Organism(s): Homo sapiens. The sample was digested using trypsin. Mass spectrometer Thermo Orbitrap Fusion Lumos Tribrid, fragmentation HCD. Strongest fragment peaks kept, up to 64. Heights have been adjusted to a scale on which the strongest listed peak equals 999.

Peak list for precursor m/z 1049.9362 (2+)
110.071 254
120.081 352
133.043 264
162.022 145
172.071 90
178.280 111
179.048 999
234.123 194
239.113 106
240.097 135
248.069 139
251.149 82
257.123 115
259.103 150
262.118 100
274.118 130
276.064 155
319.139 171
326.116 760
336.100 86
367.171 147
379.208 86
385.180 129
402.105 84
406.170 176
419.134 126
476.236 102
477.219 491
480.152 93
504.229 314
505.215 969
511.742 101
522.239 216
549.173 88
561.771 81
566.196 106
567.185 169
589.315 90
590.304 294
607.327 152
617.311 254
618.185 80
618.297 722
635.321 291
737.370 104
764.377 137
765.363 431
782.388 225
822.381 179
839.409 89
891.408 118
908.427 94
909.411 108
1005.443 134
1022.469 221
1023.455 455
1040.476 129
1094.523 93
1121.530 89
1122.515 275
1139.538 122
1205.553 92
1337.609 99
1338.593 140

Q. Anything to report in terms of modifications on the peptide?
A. Yes, list carbamidomethylation on C13 and carbamidomethylation on C18.

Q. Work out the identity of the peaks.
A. 179.048 (y1 +C[+57.0215]) | 326.116 (y2 +F) | 257.123 (b2 +QQ) | 385.180 (b3 +Q) | 522.239 (b4 +H) | 635.321 (b5 +L) | 782.388 (b6 +F) | 839.409 (b7 +G) | 1040.476 (b9 +SN) | 1139.538 (b10 +V) | 480.152 (y4-17) | 566.196 (y5-18) | 567.185 (y5-17) | 239.113 (b2-18) | 240.097 (b2-17) | 367.171 (b3-18) | 504.229 (b4-18) | 505.215 (b4-17) | 617.311 (b5-18) | 618.297 (b5-17) | 764.377 (b6-18) | 765.363 (b6-17) | 822.381 (b7-17) | 908.427 (b8-18) | 909.411 (b8-17) | 1022.469 (b9-18) | 1023.455 (b9-17) | 511.742 (b9-18(2+)) | 1121.530 (b10-18) | 1122.515 (b10-17) | 561.771 (b10-17(2+)) | 1337.609 (b12-18) | 1338.593 (b12-17) | 607.327 (a5) | 172.071 (GN internal) | 234.123 (NF-28 internal) | 248.069 (C[+57.0215]S internal) | 251.149 (HL internal) | 259.103 (GSN internal) | 262.118 (NF internal) | 276.064 (DC[+57.0215] internal) | 319.139 (GNF internal) | 379.208 (QHL internal) | 406.170 (FGSN internal) | 419.134 (C[+57.0215]SGN internal) | 110.071 (H immonium) | 120.081 (F immonium) | 133.043 (C(cam) immonium)

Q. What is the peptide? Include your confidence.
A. QQQHLFGSNVTDC[+57.0215]SGNFC[+57.0215] (confidence 99%)

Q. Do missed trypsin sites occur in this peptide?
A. The peptide contains none.

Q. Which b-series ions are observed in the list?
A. b2, b3, b4, b5, b6, b7, b9 and b10.

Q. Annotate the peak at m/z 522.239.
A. The signal at m/z 522.239 corresponds to b4, namely the first 4 residues (QQQH), charge 1+.

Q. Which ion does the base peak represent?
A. Identity of m/z 179.048: y1 - the last residue (C), charge 1+.